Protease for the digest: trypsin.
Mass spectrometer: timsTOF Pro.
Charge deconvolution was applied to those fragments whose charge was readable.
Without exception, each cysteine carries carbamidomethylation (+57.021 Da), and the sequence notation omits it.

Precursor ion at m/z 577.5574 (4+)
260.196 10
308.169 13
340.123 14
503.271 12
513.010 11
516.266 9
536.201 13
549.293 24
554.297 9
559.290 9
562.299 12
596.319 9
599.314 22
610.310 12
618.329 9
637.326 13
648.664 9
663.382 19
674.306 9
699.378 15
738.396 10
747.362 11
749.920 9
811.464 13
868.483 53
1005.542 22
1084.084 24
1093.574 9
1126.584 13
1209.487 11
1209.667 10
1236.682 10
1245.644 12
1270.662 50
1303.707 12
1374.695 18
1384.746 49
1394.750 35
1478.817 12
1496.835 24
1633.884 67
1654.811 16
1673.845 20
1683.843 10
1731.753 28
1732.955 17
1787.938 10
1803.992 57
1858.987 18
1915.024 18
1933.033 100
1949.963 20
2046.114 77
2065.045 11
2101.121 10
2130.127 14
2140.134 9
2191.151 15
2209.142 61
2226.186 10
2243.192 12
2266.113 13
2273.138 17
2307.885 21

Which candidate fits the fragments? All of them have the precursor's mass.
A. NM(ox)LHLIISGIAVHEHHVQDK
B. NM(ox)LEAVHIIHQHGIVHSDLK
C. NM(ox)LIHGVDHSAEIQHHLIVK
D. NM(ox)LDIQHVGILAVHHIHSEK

Chosen: B (NM(ox)LEAVHIIHQHGIVHSDLK).

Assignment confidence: 98%
Identified fragments: y2 +LK (260.196) | y5 +HSD (599.314) | y7 +IV (811.464) | y8 +G (868.483) | y9 +H (1005.542) | y9++ (503.271) | y11 +HQ (1270.662) | y13 +II (1496.835) | y14 +H (1633.884) | y15 +V (1732.955) | y16 +A (1803.992) | y17 +E (1933.033) | y18 +L (2046.114) | y13-H2O (1478.817) | y17-H2O (1915.024) | internal AVH (308.169) | internal HSD (340.123) | internal IHQH (516.266)